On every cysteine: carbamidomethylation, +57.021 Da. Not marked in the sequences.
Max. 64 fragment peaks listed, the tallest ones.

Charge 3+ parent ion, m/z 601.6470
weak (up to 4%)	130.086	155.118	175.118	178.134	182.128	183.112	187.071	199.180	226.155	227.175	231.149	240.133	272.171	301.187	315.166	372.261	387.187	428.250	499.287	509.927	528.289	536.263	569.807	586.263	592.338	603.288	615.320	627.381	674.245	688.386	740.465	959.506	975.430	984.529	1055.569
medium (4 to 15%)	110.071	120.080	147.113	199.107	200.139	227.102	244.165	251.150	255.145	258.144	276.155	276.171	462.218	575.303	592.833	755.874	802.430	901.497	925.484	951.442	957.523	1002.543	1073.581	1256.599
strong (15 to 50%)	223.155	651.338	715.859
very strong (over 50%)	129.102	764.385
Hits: {"FKPEYGRPNVSAANPR": "99%"}
Elemental formula: C80H123N25O23
Intensity explained: 39%
Bonds covered: 9 of 15
From protein: Valine--tRNA ligase (VARS1, P26640)
Position in protein: 319-334
Order not shown by the fragments: F1-K2, G6-R7, P8-V10, A12-N14
Fragment matches:
mz,ion
175.118,y1
272.171,y2
528.289,y5
615.320,y6
925.484,y9
569.807,y11(2+)
651.338,y12(2+)
715.859,y13(2+)
764.385,y14(2+)
509.927,y14(3+)
276.171,b2
255.145,y2-NH3
755.874,y14-NH3(2+)
240.133,int VSA-H2O
258.144,int VSA
603.288,int PEYGR
120.080,Imm-F

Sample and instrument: The sample was obtained from Homo sapiens. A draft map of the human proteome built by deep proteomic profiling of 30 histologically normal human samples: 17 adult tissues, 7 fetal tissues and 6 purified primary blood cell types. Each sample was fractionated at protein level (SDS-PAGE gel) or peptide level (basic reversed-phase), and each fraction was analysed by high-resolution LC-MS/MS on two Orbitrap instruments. Experimental condition: clinical group: histologically normal; time: adult; material: B cells; extract: basic reversed-phase peptide fractionation; method: basic reversed-phase fractionation, LTQ Orbitrap Elite; fraction: 04. These are HCD spectra.